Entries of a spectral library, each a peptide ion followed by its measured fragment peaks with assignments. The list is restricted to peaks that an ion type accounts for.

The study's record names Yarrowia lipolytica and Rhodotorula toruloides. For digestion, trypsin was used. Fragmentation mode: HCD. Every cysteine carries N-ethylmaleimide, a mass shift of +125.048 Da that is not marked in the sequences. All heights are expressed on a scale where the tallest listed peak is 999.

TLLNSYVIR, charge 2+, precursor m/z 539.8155
BEGIN PEAKS
(136.075 66) (Y immonium),
(175.118 107) (y1),
(187.143 751) (a2),
(202.081 72) (int(NS)),
(215.138 457) (b2),
(228.133 76) (int(LN)),
(550.333 81) (y4),
(637.366 197) (y5),
(751.408 556) (y6),
(847.461 85) (y7-NH3),
(864.492 999) (y7)
END PEAKS
Reliability: very high

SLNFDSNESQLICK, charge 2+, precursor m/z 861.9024
BEGIN PEAKS
(120.081 92) (F immonium),
(147.112 128) (y1),
(173.127 591) (a2),
(201.123 376) (b2),
(234.123 274) (int(NF-CO)),
(262.120 308) (int(NF)),
(315.167 340) (b3),
(375.170 862) (y2),
(462.236 192) (b4),
(488.255 219) (y3),
(601.339 189) (y4),
(816.427 353) (y6),
(818.380 158) (y13^2),
(945.477 220) (y7),
(1059.531 244) (y8),
(1146.554 504) (y9),
(1261.586 999) (y10),
(1408.649 657) (y11),
(1522.704 252) (y12)
END PEAKS
Reliability: very high

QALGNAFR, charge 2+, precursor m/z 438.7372
BEGIN PEAKS
(120.080 19) (F immonium),
(158.092 17) (y1-NH3),
(171.112 18) (int(LG)),
(172.107 92) (a2),
(175.118 93) (y1),
(182.091 154) (b2-H2O),
(183.075 40) (b2-NH3),
(200.102 65) (b2),
(285.155 28) (int(LGN)),
(295.175 33) (b3-H2O),
(296.159 67) (b3-NH3),
(305.160 24) (y2-NH3),
(313.186 33) (b3),
(322.186 73) (y2),
(330.675 32) (y6-NH3^2),
(339.189 49) (y6^2),
(353.181 19) (b4-NH3),
(376.198 11) (y3-NH3),
(393.223 114) (y3),
(429.732 999) (prec-H2O^2),
(466.240 11) (b5-H2O),
(490.239 27) (y4-NH3),
(507.266 130) (y4),
(537.277 27) (b6-H2O),
(538.261 32) (b6-NH3),
(547.261 123) (y5-NH3),
(564.287 659) (y5),
(660.346 25) (y6-NH3),
(677.372 495) (y6),
(684.345 15) (b7-H2O),
(748.408 100) (y7)
END PEAKS
Reliability: very high

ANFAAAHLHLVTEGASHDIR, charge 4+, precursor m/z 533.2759
BEGIN PEAKS
(120.081 329) (F immonium),
(169.061 254) (b2-NH3),
(186.087 536) (b2),
(288.203 606) (y2),
(316.129 93) (b3-NH3),
(333.156 175) (b3),
(378.193 117) (y7^2),
(387.167 107) (b4-NH3),
(487.007 136) (y18^4),
(493.239 232) (y9^2),
(528.944 175) (y14^3),
(529.021 339) (prec-NH3^4),
(529.275 242) (prec-NH3^4 M+1),
(540.288 100) (y4),
(542.773 108) (y10^2),
(552.626 285) (y15^3),
(576.304 999) (y16^3),
(599.983 994) (y17^3),
(627.320 170) (y5),
(649.006 833) (y18^3),
(667.844 194) (y12^2),
(724.386 132) (y13^2),
(755.379 291) (y7),
(792.915 103) (y14^2),
(863.950 156) (y16^2),
(884.420 171) (y8),
(985.466 365) (y9),
(1084.532 102) (y10)
END PEAKS
Reliability: very high